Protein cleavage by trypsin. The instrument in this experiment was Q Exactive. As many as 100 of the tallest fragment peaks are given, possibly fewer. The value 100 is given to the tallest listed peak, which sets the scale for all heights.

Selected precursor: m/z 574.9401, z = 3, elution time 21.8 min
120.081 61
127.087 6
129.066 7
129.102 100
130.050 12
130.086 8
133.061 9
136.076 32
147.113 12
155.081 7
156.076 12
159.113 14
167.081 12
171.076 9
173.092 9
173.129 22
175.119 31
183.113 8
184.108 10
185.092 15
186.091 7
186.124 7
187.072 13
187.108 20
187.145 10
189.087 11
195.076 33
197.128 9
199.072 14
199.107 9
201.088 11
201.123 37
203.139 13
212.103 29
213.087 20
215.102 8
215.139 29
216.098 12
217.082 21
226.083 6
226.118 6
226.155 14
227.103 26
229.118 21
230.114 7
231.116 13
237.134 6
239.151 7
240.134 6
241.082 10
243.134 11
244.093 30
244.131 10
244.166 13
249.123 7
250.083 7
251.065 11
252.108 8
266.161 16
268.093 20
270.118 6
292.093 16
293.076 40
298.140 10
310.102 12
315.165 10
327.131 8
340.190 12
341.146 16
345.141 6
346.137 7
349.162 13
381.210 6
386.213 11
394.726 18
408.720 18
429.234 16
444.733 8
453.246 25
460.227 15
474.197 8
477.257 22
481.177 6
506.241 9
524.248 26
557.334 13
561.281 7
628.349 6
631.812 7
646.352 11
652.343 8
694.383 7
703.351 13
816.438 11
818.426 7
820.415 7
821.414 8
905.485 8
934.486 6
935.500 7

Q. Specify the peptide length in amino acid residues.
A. Residue count: 15.

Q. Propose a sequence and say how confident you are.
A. NPDQFTDPNHKPEIA - near certain

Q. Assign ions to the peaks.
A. 120.081 -> imm. F | 195.076 -> b(2)-NH3 | 212.103 -> b(2) | 453.246 -> y(8)++ | 429.234 -> y(4) | 203.139 -> y(2) | 557.334 -> y(5) | 310.102 -> b(3)-NH3 | 184.108 -> a(2) | 327.131 -> b(3) | 905.485 -> y(8) | 444.733 -> y(8)-NH3++ | 561.281 -> y(10)++ | 694.383 -> y(6)

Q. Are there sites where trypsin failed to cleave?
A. The peptide contains none.

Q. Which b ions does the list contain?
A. b2 and b3.

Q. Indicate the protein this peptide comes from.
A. Mannose-6-phosphate isomerase (AA0117_g11184, A0A4Q4N2K1, Alternaria alternata), residues 124 to 138; it is shared, with other genes numbering 1.